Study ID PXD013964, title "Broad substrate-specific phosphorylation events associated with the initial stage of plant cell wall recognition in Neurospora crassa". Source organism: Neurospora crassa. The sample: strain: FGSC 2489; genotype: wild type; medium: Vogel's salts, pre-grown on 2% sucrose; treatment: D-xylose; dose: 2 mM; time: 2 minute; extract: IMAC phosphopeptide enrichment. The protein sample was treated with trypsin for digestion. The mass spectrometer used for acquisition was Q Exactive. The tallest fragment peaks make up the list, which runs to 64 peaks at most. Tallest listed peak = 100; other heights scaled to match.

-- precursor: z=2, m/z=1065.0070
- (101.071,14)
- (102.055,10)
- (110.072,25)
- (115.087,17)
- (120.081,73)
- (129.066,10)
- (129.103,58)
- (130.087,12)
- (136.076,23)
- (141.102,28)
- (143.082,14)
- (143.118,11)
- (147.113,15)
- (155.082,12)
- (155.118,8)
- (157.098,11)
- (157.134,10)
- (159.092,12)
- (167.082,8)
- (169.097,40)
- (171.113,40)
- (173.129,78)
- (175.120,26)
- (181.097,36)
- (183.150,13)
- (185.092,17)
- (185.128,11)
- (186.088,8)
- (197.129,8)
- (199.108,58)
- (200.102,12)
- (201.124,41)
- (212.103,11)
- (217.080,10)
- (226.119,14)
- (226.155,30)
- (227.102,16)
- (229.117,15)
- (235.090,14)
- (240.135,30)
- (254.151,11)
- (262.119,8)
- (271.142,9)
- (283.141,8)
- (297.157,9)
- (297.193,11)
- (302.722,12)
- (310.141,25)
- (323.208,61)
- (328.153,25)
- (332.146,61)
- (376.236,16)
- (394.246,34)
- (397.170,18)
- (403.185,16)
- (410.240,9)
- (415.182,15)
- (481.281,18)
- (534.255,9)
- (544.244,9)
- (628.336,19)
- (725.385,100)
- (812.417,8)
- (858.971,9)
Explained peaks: 102.055 [imm. E], 120.081 [imm. F], 173.129 [a2], 201.124 [b2], 217.080 [y2-H2O], 235.090 [y2], 297.193 [int(PKA)], 310.141 [int(PTE-H2O)], 323.208 [int(PPK)], 328.153 [int(PTE)], 332.146 [y3], 394.246 [int(PPKA)], 403.185 [y4], 410.240 [int(SPPK)], 415.182 [int(PTES)], 628.336 [y6], 725.385 [y7], 812.417 [y8]
Leading candidate: TVPTESFFNFFSPPKAPTD
Confidence: 55%
Neutral mass: 2127.999 Da